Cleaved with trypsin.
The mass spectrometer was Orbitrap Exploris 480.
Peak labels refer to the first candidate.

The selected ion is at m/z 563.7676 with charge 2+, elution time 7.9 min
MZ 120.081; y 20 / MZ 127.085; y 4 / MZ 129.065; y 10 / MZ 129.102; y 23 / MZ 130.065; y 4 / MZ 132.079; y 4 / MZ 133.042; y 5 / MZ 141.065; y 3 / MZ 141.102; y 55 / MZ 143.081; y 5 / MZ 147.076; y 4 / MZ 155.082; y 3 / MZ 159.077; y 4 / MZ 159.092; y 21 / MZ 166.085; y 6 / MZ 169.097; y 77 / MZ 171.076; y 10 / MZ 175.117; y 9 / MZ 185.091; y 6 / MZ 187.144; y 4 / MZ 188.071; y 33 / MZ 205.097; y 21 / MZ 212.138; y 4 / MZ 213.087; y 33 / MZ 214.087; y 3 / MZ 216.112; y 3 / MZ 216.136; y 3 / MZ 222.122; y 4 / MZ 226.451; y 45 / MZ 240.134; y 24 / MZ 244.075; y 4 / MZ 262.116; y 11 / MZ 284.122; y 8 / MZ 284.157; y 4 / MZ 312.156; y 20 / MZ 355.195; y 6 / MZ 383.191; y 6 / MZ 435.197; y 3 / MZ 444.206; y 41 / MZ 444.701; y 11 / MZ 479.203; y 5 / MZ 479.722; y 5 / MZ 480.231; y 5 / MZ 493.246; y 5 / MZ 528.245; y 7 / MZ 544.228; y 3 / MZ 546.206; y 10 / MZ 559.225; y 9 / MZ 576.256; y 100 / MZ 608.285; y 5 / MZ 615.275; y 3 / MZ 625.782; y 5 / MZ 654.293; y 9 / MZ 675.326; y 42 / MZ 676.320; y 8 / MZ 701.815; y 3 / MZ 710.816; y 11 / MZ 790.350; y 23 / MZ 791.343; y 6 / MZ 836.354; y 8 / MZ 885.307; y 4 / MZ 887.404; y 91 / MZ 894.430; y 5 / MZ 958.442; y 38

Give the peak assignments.
y1 +R: 175.117
y4 +GC(+57.02)S: 479.203
y5 +P: 576.256
y6 +V: 675.326
y7 +D: 790.350
y8 +P: 887.404
y8 2+: 444.206
y9 +A: 958.442
y9 2+: 479.722
y10 2+ +P: 528.245
b2 +AP: 169.097
b3 +A: 240.134
y5-NH3: 559.225
y8-H2O 2+: 435.197
b3-H2O: 222.122
a2: 141.102
a3: 212.138
PG-CO internal: 127.085
PG internal: 155.082
PD-CO internal: 185.091
PD internal: 213.087
APD internal: 284.122
PDV internal: 312.156
APDV internal: 383.191
imm. C(cam): 133.042

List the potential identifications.
1. APAPDVPGC(+57.02)SR (prob. 0.99)

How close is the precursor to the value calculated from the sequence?
Theoretical m/z 563.7691; mass error -2.7 ppm.

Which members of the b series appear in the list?
b2 and b3.